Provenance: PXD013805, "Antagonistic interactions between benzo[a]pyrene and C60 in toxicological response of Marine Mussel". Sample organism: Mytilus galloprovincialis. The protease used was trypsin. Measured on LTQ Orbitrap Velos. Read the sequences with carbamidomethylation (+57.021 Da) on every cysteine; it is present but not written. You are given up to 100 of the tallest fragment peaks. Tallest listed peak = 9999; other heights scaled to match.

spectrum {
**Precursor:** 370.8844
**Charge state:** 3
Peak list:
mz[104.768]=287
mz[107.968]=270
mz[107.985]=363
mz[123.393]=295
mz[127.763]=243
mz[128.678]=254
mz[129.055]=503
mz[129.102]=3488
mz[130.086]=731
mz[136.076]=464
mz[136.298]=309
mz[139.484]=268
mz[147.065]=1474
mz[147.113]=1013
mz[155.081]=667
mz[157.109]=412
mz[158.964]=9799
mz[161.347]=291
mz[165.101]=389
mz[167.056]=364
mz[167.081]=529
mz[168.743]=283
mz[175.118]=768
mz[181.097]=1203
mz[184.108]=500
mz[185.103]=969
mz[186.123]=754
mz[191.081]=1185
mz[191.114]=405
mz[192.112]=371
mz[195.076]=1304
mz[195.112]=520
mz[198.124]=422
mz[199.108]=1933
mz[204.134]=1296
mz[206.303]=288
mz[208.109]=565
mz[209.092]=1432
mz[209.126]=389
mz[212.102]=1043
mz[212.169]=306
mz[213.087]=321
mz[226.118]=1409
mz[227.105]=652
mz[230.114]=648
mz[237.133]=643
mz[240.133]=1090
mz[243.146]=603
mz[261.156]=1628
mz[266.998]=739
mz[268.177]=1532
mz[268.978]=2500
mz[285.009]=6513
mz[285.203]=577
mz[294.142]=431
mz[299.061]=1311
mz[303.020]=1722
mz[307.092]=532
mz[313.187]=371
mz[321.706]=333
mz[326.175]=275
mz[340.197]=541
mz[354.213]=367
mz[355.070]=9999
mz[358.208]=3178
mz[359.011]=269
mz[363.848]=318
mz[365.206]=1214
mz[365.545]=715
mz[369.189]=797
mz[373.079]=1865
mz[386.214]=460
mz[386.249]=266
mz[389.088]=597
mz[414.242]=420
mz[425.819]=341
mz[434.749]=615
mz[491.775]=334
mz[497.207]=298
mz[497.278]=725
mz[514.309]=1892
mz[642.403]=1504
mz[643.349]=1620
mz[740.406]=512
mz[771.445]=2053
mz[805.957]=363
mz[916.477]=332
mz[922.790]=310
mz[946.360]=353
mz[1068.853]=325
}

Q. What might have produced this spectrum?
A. KNPEKRPGGK, near certain

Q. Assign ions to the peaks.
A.
* 147.113 = y1 +K
* 204.134 = y2 +G
* 261.156 = y3 +G
* 358.208 = y4 +P
* 514.309 = y5 +R
* 642.403 = y6 +K
* 321.706 = y6 2+
* 771.445 = y7 +E
* 434.749 = y8 2+ +P
* 491.775 = y9 2+ +N
* 243.146 = b2 +KN
* 340.197 = b3 +P
* 129.102 = y1-H2O
* 130.086 = y1-NH3
* 186.123 = y2-H2O
* 497.278 = y5-NH3
* 226.118 = b2-NH3
* 365.206 = precursor-NH3 3+
* 212.102 = int PGG
* 414.242 = int EKR

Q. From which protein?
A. small monomeric GTPase (MGAL_10B039027, A0A8B6HJD2), residues 183 to 192.

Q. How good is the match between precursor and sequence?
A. Taking 370.8841 as the calculated m/z, the error equals +0.7 ppm.